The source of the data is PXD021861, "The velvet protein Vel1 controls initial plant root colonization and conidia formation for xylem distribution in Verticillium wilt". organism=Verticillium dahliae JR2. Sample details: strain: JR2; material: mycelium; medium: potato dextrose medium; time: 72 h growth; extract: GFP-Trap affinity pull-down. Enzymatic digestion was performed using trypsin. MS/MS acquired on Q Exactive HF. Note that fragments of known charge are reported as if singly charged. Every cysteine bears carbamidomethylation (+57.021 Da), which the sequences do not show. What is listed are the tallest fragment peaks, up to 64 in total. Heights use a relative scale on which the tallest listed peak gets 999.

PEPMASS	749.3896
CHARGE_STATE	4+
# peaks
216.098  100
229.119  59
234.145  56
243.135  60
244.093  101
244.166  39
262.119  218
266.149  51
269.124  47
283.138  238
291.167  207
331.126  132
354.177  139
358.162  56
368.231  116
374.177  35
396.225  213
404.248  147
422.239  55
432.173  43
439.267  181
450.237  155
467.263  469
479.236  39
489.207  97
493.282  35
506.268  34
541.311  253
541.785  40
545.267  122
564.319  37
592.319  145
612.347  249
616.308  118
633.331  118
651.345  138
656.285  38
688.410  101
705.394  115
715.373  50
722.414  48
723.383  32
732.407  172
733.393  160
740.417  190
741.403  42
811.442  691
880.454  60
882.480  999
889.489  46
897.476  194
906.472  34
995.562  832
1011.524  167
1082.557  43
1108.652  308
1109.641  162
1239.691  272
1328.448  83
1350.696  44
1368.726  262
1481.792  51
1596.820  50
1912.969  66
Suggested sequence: APANLPSVFNATSQDIEMLLAAQAHIGSK
Est. probability: 98%
Chemical formula: C131H212N36O42S; From protein: Small ribosomal subunit protein uS2 (RPS0, A0A2J8CH84); Protein's organism: Verticillium dahliae; Measured neutral mass: 2993.529 Da; Residues the ladder does not order: A1-N4, V8-F9, S13-Q14, S28-K29
Fragment annotation: int. SQ = 216.098, int. DI = 229.119, y(2) = 234.145, int. IE = 243.135, int. QD = 244.093, int. FN = 262.119, int. PAN = 283.138, y(3) = 291.167, int. SQD = 331.126, b(4) = 354.177, int. DIE = 358.162, int. IEM = 374.177, int. PANL = 396.225, y(4) = 404.248, int. TSQD = 432.173, a(5) = 439.267, b(5)-NH3 = 450.237, b(5) = 467.263, y(5) = 541.311, b(6) = 564.319, y(6) = 612.347, int. PSVFNA = 616.308, b(7)-H2O = 633.331, b(7) = 651.345, y(7)-NH3 = 723.383, b(8)-H2O = 732.407, b(8)-NH3 = 733.393, y(7) = 740.417, y(14)++ = 741.403, y(8) = 811.442, b(9)-NH3 = 880.454, y(9) = 882.480, b(9) = 897.476, y(17)++ = 906.472, y(10) = 995.562, b(10) = 1011.524, b(11) = 1082.557, y(11) = 1108.652, y(12) = 1239.691, y(13)-H2O = 1350.696, y(13) = 1368.726, y(14) = 1481.792, y(15) = 1596.820, y(18) = 1912.969